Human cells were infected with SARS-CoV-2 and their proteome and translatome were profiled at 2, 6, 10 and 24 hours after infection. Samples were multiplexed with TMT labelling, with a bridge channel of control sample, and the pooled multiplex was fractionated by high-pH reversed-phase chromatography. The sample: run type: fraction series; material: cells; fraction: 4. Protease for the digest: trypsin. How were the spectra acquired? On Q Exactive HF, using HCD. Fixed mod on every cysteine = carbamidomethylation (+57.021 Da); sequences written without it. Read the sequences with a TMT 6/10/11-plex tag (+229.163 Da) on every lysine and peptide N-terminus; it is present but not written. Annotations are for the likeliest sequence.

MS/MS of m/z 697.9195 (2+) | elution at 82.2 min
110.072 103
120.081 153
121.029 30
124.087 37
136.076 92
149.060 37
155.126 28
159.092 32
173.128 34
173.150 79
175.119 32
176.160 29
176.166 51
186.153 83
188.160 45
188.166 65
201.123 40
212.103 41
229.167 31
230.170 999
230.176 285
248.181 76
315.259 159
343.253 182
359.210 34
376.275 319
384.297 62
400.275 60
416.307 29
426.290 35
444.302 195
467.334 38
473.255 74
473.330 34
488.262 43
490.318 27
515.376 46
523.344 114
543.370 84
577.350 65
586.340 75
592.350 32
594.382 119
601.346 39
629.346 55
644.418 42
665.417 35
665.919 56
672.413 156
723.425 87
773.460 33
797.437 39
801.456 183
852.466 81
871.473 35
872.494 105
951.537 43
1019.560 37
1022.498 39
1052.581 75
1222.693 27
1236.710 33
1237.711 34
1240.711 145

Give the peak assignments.
y1 (376.275) | y2 (523.344) | y3 (594.382) | y4 (723.425) | y5 (852.466) | y6 (951.537) | y7 (1052.581) | b1 (343.253) | b2 (444.302) | b3 (543.370) | b4 (672.413) | b5 (801.456) | b6 (872.494) | b7 (1019.560) | y3-NH3 (577.350) | b2-H2O (426.290) | a1 (315.259) | a2 (416.307) | a3 (515.376) | a4 (644.418) | a5 (773.460) | int. TV-CO (173.128) | int. TV (201.123) | immonium F (120.081) | intact tag (230.170)

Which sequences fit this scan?
LTVEEAFK [0.99]

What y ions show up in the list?
y1, y2, y3, y4, y5, y6 and y7.

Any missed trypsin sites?
Missed cleavages: none.